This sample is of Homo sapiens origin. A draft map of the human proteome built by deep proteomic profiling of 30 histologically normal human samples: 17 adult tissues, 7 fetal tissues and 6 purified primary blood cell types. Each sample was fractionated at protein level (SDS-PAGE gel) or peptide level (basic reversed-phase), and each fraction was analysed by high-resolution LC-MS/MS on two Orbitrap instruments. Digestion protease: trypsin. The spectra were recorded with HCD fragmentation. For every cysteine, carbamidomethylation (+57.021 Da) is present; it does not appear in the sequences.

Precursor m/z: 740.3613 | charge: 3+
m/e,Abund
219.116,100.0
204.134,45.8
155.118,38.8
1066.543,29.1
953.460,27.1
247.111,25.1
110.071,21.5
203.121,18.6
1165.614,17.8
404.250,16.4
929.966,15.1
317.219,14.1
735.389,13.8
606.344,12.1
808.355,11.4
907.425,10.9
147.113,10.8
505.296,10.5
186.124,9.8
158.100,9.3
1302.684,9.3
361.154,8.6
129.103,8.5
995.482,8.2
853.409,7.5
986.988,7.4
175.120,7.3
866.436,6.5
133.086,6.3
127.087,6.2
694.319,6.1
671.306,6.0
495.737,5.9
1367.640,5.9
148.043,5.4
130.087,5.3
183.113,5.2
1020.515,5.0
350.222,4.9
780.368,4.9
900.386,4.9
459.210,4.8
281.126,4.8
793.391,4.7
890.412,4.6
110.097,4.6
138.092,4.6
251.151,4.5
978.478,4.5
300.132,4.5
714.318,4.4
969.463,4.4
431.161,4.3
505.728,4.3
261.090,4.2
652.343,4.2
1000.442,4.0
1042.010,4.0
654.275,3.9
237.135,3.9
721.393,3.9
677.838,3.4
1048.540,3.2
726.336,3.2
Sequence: M[Oxidation]VNGQEELHVISMETTSIGK
Posterior probability: 0.99
Mods: oxidation on M1
Formula: C92H155N25O34S2
Theoretical neutral mass: 2218.0610 Da
Precursor mass error: +0.5 ppm
From protein: Protein-glutamine gamma-glutamyltransferase 4 (TGM4, P49221)
Residues: 400-419
Neutral mass: 2218.062 Da
Order not fixed by the main ion series: M1-V2, G4-L8
What each peak is:
  110.071 imm. H
  129.103 y1-H2O
  130.087 y1-NH3
  147.113 y1
  183.113 b2-CH4SO
  186.124 y2-H2O
  204.134 y2
  219.116 a2
  237.135 int. HV
  247.111 b2
  251.151 int. LH
  261.090 int. ME
  300.132 int. NGQ
  317.219 y3
  350.222 int. LHV
  361.154 b3
  404.250 y4
  505.296 y5
  606.344 y6
  735.389 y7
  853.409 b8-CH4SO
  866.436 y8
  900.386 b8-NH3
  929.966 y17++
  953.460 y9
  978.478 y18-NH3++
  986.988 y18++
  1048.540 y10-H2O
  1066.543 y10
  1165.614 y11
  1302.684 y12